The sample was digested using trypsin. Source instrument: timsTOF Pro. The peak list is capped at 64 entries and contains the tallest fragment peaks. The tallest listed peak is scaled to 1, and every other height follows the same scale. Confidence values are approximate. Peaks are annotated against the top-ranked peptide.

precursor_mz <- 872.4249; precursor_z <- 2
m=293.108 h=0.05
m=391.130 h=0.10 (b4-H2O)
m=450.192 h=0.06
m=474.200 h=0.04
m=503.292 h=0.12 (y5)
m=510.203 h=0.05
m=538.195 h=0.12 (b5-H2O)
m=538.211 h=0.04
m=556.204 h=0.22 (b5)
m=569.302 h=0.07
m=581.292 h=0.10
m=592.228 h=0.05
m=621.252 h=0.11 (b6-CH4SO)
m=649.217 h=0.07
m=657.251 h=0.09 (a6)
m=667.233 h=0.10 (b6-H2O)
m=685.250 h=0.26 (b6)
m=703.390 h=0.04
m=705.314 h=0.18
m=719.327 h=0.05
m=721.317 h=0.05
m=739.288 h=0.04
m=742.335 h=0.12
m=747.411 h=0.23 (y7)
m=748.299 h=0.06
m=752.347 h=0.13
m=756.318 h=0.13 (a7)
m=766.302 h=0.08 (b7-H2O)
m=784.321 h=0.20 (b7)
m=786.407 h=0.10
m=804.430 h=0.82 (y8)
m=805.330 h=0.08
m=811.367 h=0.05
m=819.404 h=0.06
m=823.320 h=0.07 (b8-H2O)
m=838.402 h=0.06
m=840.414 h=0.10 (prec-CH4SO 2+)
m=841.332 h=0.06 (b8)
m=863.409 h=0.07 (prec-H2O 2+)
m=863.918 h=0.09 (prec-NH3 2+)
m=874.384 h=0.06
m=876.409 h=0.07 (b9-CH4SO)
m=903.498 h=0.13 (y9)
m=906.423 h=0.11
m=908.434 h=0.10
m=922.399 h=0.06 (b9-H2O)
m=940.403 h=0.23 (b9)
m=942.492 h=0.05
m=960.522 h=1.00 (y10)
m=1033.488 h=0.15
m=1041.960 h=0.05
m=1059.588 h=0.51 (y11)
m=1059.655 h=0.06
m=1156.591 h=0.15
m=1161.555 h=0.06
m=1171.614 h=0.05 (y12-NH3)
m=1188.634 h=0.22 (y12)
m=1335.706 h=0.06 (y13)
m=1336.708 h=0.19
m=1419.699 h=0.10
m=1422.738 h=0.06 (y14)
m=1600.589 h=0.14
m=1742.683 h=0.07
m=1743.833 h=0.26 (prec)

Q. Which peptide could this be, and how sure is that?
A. M[Oxidation]SSSFEVGVGPFGAVTR (confidence 99%)